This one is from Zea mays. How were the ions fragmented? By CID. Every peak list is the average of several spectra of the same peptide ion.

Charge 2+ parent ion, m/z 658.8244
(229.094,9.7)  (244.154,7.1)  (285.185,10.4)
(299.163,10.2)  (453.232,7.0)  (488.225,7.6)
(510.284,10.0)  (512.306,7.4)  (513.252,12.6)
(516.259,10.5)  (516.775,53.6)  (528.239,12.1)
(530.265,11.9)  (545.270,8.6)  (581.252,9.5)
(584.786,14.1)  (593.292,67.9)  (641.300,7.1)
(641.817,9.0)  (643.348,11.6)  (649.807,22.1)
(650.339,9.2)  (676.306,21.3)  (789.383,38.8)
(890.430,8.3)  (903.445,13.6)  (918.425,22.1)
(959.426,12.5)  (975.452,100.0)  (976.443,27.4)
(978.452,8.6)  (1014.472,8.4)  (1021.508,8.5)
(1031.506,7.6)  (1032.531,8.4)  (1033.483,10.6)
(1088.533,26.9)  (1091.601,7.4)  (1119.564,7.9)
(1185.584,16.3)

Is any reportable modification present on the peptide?
Nope.

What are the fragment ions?
y4+ 513.25, y5+ 676.31, y6+ 789.38, y8+ 975.45, y8++ 488.23, y9+ 1088.53, y10+ 1185.58, y10++ 593.29, b2+ 229.09, b5+ 528.24, b8+ 918.43, y10-NH3++ 584.79, a8+ 890.43, precursor-H2O++ 649.81, int. PLGEL 510.28, y8+ isotope 976.44

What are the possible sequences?
MPLGELYNHSR 0.99

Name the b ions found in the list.
b2, b5 and b8.

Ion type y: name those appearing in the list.
y4, y5, y6, y8, y9 and y10.

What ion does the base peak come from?
The m/z 975.452 peak is y8+, meaning the last 8 residues (GELYNHSR), charge 1+.

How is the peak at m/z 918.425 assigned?
m/z: 918.425 | Ion: b8+ | Description: the first 8 residues (MPLGELYN), charge 1+